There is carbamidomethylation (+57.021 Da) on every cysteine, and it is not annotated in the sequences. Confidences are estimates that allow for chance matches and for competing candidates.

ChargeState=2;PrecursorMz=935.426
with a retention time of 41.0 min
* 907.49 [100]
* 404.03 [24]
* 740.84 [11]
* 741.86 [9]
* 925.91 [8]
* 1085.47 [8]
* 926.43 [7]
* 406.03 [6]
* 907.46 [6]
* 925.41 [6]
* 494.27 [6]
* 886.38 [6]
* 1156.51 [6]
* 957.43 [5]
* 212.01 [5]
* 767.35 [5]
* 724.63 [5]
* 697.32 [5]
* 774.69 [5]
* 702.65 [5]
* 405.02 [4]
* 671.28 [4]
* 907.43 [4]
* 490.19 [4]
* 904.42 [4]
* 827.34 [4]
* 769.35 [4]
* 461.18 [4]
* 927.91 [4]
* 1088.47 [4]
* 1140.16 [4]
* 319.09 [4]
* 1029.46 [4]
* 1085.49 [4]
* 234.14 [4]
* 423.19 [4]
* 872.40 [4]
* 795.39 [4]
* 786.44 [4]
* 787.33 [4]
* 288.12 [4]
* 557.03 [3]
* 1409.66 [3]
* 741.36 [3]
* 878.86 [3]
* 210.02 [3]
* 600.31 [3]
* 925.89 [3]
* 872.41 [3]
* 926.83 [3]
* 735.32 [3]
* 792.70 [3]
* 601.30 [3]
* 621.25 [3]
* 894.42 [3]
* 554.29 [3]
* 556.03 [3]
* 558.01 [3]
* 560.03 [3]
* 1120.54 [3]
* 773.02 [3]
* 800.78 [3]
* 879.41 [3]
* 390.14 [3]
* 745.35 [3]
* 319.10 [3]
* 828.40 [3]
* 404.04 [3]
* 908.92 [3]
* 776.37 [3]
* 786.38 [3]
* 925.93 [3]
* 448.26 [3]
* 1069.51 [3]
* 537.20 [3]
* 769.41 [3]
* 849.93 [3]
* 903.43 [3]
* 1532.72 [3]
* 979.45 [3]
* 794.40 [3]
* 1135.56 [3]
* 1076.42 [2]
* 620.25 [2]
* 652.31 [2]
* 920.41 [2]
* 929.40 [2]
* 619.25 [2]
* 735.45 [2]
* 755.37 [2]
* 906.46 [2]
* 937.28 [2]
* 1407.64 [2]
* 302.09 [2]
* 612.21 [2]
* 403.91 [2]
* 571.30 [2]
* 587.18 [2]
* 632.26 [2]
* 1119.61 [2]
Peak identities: {"494.27": "y4", "886.38": "y7", "957.43": "y8", "1085.47": "y10", "1156.51": "y11", "740.84": "y14++", "600.31": "b7", "697.32": "b8-NH3", "926.43": "prec-H2O++"}
Possible sequences:
1) AGSSSPLNAGAATCMLM[+15.9949]SK, fairly confident
Modifications: oxidation on M17
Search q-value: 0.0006
Organism: Candidatus Lokiarchaeum
Precursor neutral mass: 1868.837 Da
Residues the ladder does not order: A1-S5, P6-L7, G10-A11, T13-M15, L16-K19

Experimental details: Species: Candidatus Lokiarchaeum ossiferum. Experimental condition: material: formaldehyde-crosslinked cell lysate; treatment: anti-Lokiactin antibody pull-down; extract: immunoprecipitation, on-bead digest. The digestion used trypsin. Acquisition was done on timsTOF HT.